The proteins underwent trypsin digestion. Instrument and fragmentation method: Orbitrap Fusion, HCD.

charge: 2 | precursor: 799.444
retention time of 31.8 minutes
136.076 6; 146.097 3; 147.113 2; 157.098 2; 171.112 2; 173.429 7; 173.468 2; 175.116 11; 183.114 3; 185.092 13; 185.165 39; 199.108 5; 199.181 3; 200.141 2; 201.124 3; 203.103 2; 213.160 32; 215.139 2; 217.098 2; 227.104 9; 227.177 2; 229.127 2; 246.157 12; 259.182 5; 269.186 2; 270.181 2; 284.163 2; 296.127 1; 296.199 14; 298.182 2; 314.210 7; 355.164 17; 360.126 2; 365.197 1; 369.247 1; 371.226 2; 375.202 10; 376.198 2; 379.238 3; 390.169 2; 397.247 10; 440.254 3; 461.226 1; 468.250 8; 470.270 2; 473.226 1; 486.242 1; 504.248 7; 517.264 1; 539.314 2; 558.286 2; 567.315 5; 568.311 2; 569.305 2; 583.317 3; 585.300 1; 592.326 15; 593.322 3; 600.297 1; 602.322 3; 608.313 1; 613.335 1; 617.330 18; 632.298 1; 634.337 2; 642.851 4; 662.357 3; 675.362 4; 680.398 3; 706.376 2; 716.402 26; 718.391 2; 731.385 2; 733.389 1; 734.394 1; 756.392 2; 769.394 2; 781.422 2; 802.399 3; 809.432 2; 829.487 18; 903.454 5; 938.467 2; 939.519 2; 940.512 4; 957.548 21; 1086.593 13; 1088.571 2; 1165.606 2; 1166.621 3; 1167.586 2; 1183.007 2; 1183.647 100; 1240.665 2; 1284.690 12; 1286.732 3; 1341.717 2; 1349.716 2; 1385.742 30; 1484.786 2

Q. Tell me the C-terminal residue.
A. Arginine [R].

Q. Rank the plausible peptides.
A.
- IVTTPEQIVLEEAR (confidence 99%)

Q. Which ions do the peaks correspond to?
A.
m/z 246.157: y(2)
m/z 375.202: y(3)
m/z 504.248: y(4)
m/z 617.330: y(5)
m/z 716.402: y(6)
m/z 829.487: y(7)
m/z 957.548: y(8)
m/z 1086.593: y(9)
m/z 1183.647: y(10)
m/z 592.326: y(10) 2+
m/z 1284.690: y(11)
m/z 642.851: y(11) 2+
m/z 1385.742: y(12)
m/z 1484.786: y(13)
m/z 213.160: b(2)
m/z 314.210: b(3)
m/z 486.242: y(4)-H2O
m/z 600.297: y(5)-NH3
m/z 939.519: y(8)-H2O
m/z 940.512: y(8)-NH3
m/z 470.270: y(8)-H2O 2+
m/z 1166.621: y(10)-NH3
m/z 583.317: y(10)-H2O 2+
m/z 634.337: y(11)-NH3 2+
m/z 734.394: y(13)-NH3 2+
m/z 296.199: b(3)-H2O
m/z 397.247: b(4)-H2O
m/z 185.165: a(2)
m/z 183.114: int(VT-H2O)
m/z 185.092: int(TT-H2O)
m/z 199.108: int(TP)
m/z 201.124: int(VT)
m/z 203.103: int(TT)
m/z 227.104: int(PE)
m/z 355.164: int(PEQ)
m/z 468.250: int(PEQI)
m/z 567.315: int(PEQIV)

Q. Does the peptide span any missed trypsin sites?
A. No missed sites.

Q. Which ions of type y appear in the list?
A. y2, y3, y4, y5, y6, y7, y8, y9, y10, y11, y12 and y13.

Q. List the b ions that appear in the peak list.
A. b2 and b3.

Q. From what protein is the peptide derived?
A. arsenite-transporting ATPase (arsA, D5REL5), residues 211 to 224.